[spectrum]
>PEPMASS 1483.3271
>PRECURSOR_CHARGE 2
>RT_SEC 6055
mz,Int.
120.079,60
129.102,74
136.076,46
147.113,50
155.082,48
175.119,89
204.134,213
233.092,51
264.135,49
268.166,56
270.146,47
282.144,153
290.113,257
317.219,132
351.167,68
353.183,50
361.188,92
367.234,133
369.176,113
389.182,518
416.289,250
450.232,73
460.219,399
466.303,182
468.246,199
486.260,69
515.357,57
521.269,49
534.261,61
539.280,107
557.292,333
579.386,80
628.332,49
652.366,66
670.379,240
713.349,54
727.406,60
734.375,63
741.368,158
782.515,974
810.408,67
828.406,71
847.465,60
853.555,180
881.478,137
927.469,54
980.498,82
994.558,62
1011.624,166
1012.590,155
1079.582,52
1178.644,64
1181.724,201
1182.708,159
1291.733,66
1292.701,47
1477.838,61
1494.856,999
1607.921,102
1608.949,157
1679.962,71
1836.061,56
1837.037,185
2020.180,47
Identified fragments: 147.113 is y1 +K | 204.134 is y2 +G | 317.219 is y3 +I | 416.289 is y4 +V | 515.357 is y5 +V | 782.515 is y8 +PGL | 853.555 is y9 +A | 1011.624 is y11 +GT | 1181.724 is y13 +GI | 1494.856 is y16 +PTD | 1607.921 is y17 +L | 1837.037 is y20 +GTA | 233.092 is b2 +(+27.99)-FG | 290.113 is b3 +G | 389.182 is b4 +V | 460.219 is b5 +A | 129.102 is y1-H2O | 1477.838 is y16-NH3 | 927.469 is b10-H2O | 361.188 is a4 | 155.082 is internal-PG | 268.166 is internal-VAP | 270.146 is internal-APT | 367.234 is internal-PGLV | 466.303 is internal-PGLVV | 557.292 is internal-PTTSVA | 579.386 is internal-PGLVVI | 120.079 is immonium F
Peptide matches: {"(+27.99)-FGGVAPTTSVALGTALPTDGIGTAPGLVVIGK": 0.90}
Modified residues: formylation on the N-terminus | Molecular formula: C134H221N33O42 | Monoisotopic mass: 2964.6172 Da | Error: +7.6 ppm | Explained intensity: 65% | Source protein: IPTL-CTERM protein sorting domain-containing protein (MELA_00855, A0A564ZIL9) | Observed mass: 2964.640 Da | Order taken from the database: F1-G2, P6-L12, G13-A15, P17-D19, G20-I21, G22-T23, P25-L27

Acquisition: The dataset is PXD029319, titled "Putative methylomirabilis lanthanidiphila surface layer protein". The sample was prepared from Candidatus Methylomirabilis lanthanidiphila. Sample conditions: material: enriched S-layer patches from bioreactor enrichment culture; medium: nitrite mineral medium with methane; extract: S-layer enrichment (SDS boiling, ultracentrifugation). The enzyme used for digestion was trypsin. MS/MS acquired on Q Exactive.